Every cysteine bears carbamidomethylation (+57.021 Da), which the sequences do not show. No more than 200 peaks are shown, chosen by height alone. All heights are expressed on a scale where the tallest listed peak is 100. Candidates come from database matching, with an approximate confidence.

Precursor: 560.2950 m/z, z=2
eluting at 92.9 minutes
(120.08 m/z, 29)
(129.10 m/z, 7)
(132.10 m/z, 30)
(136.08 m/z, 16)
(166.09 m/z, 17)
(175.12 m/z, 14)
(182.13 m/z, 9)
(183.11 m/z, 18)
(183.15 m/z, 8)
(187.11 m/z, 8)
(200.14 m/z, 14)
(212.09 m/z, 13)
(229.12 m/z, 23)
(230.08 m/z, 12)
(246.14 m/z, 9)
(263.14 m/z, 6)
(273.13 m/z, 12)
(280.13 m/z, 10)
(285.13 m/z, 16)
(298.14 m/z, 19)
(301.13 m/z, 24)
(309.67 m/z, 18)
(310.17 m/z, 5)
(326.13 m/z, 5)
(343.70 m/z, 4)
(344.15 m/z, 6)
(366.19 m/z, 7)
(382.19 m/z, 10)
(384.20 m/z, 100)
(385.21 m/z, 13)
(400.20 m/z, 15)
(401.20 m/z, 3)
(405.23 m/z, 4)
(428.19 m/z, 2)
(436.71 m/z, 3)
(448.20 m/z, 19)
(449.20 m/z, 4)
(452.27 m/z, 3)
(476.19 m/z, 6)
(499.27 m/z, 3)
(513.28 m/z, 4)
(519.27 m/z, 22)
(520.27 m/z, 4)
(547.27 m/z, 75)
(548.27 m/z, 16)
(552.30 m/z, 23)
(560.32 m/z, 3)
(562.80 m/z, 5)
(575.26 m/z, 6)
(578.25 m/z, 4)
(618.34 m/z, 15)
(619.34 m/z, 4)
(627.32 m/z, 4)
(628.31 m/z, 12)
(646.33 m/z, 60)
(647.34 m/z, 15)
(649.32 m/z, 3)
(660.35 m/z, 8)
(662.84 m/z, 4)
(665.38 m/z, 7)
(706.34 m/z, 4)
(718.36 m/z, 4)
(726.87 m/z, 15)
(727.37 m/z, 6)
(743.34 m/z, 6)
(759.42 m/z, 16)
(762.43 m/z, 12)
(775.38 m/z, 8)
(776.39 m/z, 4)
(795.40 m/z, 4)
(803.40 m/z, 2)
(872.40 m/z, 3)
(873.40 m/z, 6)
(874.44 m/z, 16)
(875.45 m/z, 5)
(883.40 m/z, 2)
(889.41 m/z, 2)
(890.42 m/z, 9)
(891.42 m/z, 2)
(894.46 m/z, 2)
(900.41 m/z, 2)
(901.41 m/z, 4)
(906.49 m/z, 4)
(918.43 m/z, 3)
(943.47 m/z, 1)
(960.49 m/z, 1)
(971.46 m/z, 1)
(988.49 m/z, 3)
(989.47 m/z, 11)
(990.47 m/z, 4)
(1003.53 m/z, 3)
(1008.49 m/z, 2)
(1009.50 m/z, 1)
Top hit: VFHYVLDNL
Reliability: almost certain
Modified residues: none
Chemical formula: C54H78N12O14
Precursor mass error: -0.5 ppm
Intensity explained: 60%
Backbone bonds with an ion: 6 of 8
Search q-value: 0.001
Precursor neutral mass: 1118.575 Da
Termini: one end was not made by the enzyme
Fragment matches:
120.08	Imm-F
132.10	y1
136.08	Imm-Y
229.12	y2-NH3
230.08	int. DN
246.14	y2
263.14	int. YV
273.13	int. HY-CO
285.13	int. FH
301.13	int. HY
344.15	y3-NH3
366.19	b3-H2O
384.20	b3
385.21	b3 13C
400.20	int. HYV
401.20	int. HYV 13C
448.20	int. FHY
449.20	int. FHY 13C
513.28	int. HYVL
519.27	a4
520.27	a4 13C
547.27	b4
548.27	b4 13C
618.34	a5
619.34	a5 13C
646.33	b5
647.34	b5 13C
759.42	b6
874.44	b7
875.45	b7 13C
960.49	a8
971.46	b8-NH3
988.49	b8

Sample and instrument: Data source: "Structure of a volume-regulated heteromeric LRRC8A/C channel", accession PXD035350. Organisms in this study: Homo sapiens and Mus musculus. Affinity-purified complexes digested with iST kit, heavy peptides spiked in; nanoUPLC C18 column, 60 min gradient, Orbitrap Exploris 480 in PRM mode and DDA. Enzyme: trypsin. Instrument = Orbitrap Exploris 480.